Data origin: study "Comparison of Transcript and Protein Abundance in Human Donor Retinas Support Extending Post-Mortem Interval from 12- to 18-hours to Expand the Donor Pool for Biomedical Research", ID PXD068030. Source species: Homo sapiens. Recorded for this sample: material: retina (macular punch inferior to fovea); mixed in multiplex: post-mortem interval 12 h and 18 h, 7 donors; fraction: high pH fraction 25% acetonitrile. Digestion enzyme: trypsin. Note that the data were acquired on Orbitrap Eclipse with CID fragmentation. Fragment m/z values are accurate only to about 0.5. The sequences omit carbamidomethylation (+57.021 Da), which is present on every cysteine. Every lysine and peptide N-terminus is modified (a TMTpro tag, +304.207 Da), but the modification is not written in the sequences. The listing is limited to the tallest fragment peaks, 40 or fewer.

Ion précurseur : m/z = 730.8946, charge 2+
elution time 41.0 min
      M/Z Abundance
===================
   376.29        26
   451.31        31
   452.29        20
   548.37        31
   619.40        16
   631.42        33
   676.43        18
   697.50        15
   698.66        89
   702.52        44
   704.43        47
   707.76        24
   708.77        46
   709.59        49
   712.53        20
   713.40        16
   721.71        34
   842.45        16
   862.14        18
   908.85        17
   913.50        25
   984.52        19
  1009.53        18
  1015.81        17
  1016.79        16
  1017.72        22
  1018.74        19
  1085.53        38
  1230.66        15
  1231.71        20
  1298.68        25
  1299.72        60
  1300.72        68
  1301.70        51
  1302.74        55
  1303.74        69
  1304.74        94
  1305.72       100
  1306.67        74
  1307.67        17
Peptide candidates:
* ATAAGATYFQR (0.90)
Mods: only the fixed ones; Theoretical neutral mass: 1459.7744 Da; Precursor error: +0.2 ppm; Bonds covered: 5 of 10; Measured neutral mass: 1459.775 Da; Order not shown by the fragments: A6-R11
Assigned peaks: y10 = 1085.53 | p-H2O 2+ = 721.71 | b3 = 548.37 | b1 = 376.29 | y8 = 913.50 | y9 = 984.52 | b5 = 676.43 | y7 = 842.45 | b4 = 619.40 | y5-NH3 = 697.50